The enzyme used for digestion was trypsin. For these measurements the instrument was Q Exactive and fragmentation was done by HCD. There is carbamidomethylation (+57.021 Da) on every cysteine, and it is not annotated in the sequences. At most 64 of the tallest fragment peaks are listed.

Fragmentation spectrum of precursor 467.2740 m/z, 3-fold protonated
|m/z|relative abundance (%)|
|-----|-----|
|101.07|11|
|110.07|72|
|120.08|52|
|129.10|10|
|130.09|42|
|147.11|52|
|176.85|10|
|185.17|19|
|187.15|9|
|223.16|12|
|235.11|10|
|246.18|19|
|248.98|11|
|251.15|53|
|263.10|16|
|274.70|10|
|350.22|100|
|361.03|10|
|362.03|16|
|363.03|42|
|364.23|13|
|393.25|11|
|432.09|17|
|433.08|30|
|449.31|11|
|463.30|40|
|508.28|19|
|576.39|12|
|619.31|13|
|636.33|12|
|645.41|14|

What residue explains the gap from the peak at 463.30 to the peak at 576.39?
Difference 113.09, in line with leucine or isoleucine (L/I) (residue mass 113.08).

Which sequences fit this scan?
VIHILSTQDFVK (confidence 99%)

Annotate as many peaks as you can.
350.22 [b3], 110.07 [imm H], 251.15 [int. IH], 120.08 [imm F], 147.11 [y1], 130.09 [y1-17], 463.30 [b4], 185.17 [a2], 508.28 [y4], 246.18 [y2], 263.10 [int. DF], 645.41 [b6-18], 619.31 [y5-17], 364.23 [int. IHI], 223.16 [int. IH-28], 576.39 [b5], 636.33 [y5], 101.07 [imm Q], 393.25 [y3], 129.10 [y1-18], 235.11 [int. DF-28]

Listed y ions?
y1, y2, y3, y4 and y5.